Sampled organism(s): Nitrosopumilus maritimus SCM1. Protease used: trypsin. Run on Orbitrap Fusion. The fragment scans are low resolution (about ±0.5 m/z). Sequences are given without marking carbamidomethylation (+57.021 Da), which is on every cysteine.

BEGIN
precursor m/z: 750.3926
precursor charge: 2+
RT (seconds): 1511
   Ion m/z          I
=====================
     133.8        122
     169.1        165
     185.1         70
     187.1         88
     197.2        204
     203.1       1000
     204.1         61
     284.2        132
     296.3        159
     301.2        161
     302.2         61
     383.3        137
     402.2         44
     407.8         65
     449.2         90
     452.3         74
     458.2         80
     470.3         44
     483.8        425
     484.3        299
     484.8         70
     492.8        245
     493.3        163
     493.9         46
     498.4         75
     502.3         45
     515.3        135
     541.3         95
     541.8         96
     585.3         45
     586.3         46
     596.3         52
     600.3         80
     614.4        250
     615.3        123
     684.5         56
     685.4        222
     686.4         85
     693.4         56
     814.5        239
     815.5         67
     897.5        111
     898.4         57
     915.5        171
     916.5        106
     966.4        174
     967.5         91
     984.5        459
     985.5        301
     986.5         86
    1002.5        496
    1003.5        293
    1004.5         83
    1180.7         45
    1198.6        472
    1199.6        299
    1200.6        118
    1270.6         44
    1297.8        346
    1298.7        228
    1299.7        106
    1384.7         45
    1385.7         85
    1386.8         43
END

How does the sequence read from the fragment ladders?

Charge 2+ and m/z 750.3926 put the neutral mass of the precursor at 1498.771 Da.

y ions, from the C-terminus, starting at water plus a proton (19.018):
y2 203.1: +184.1 = maybe A + L/I, or P + S; order not shown
y3 302.2: +99.1 = V
y5 498.4: +196.2 = maybe P + V; order not shown
y6 585.3: +86.9 = S
y7 686.4: +101.1 = T
y? 985.5: +299.1 = maybe L/I + W; order not shown
y? 1199.6: +214.1 = maybe D + V, or L/I + T; order not shown
Intact peptide (MH+) less the final y ion: 300.2 = maybe H + Y, or N + W; order not shown

The b ladder begins at 1.007 (a proton) and is read from the N-terminus:
b2 301.2: +300.2 = maybe H + Y, or N + W; order not shown
b3 402.2: +101.0 = T
b4 515.3: +113.1 = L/I
b5 614.4: +99.1 = V
b6 685.4: +71.0 = A
b7 814.5: +129.1 = E
b8 915.5: +101.0 = T
b9 1002.5: +87.0 = S
b11 1198.6: +196.1 = maybe P + V; order not shown
b12 1297.8: +99.2 = V
b13 1384.7: +86.9 = S
Final b -> MH+ less water: 97.1 = P

From these steps alone: [gap 300.2]TLVAETS[gap 196.1]VSP. Each L may be isoleucine.

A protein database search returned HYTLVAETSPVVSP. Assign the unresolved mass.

Gap 300.2 -> HY (300.122)
Gap 196.1 -> PV (196.121)
Peptide mass: 1498.767 Da (calculated).

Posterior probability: 99%
Marked peaks: 203.1 is y2 | 1002.5 is b9 | 1198.6 is b11 | 984.5 is b9-H2O | 1297.8 is b12 | 985.5 is y10 | 1199.6 is y12 | 1003.5 is b9 isotope | 614.4 is b5 | 814.5 is b7 | 1298.7 is b12 isotope | 685.4 is b6 | 915.5 is b8 | 301.2 is b2 | 383.3 is y4-H2O | 515.3 is b4 | 284.2 is y3-H2O or b2-NH3 | 615.3 is b5 isotope | 1200.6 is y12 isotope | 897.5 is b8-H2O | 916.5 is b8 isotope | 986.5 is y10 isotope | 686.4 is y7 | 458.2 is b8++ | 498.4 is y5 | 185.1 is y2-H2O | 407.8 is b7++ | 302.2 is y3 | 898.4 is b8-H2O isotope | 596.3 is b5-H2O | 586.3 is a5 | 585.3 is y6 | 1180.7 is b11-H2O | 1384.7 is b13 | 402.2 is b3